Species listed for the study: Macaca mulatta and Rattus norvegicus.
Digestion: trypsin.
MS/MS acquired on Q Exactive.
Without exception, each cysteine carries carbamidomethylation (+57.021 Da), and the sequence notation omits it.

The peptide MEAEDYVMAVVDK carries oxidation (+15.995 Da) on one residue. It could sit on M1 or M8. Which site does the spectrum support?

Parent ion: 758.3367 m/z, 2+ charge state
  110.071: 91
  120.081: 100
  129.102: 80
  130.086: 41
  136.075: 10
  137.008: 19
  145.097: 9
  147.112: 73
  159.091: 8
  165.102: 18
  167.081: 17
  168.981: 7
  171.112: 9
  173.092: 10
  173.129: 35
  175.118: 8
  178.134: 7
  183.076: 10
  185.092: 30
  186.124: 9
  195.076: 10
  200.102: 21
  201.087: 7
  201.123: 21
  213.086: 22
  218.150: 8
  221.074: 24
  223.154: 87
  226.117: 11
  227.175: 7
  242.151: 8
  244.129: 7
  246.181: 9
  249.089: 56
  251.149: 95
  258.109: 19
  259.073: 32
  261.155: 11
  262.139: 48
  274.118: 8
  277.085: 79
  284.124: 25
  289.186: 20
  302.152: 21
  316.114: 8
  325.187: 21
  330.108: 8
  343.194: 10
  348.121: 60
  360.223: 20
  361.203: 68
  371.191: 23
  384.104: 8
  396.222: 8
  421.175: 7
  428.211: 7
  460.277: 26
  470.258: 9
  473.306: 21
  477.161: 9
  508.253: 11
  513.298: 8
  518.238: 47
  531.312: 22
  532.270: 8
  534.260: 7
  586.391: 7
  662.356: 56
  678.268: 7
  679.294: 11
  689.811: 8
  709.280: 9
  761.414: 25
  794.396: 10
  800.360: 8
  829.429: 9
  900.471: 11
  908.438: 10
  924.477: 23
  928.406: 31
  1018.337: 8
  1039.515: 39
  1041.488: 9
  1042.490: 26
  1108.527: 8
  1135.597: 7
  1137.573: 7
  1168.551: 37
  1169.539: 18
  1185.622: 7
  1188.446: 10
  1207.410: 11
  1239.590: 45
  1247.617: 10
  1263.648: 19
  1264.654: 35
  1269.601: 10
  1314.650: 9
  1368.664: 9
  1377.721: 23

M1, not M8, is consistent with b(2) at 277.085, b(3) at 348.121 and y(6) at 662.356. Answer: M1 (M[+15.9949]EAEDYVMAVVDK).

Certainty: confident
Assignments: 129.102 (y(1)-H2O) | 277.085 (b(2)) | 147.112 (y(1)) | 361.203 (y(3)) | 348.121 (b(3)) | 249.089 (a(2)) | 662.356 (y(6)) | 262.139 (y(2)) | 1239.590 (y(11)) | 130.086 (y(1)-NH3) | 1039.515 (y(9)) | 1168.551 (y(10)) | 259.073 (b(2)-H2O) | 460.277 (y(4)) | 761.414 (y(7)) | 284.124 (b(3)-CH4SO) | 924.477 (y(8)) | 213.086 (b(2)-CH4SO) | 531.312 (y(5)) | 302.152 (int(VMA)) | 136.075 (imm. Y) | 343.194 (y(3)-H2O) | 477.161 (b(4)) | 316.114 (int(AED)) | 330.108 (b(3)-H2O) | 513.298 (y(5)-H2O) | 244.129 (y(2)-H2O)
Further peaks fit a co-eluting peptide: HLQEYQELLNVK (2+, m/z 757.40): 246.181 (y(2)) | 251.149 (b(2)) | 360.223 (y(3)) | 473.306 (y(4)) | 508.253 (b(4)) | 586.391 (y(5)) | 928.406 (b(7)) | 1135.597 (y(9)) | 1263.648 (y(10))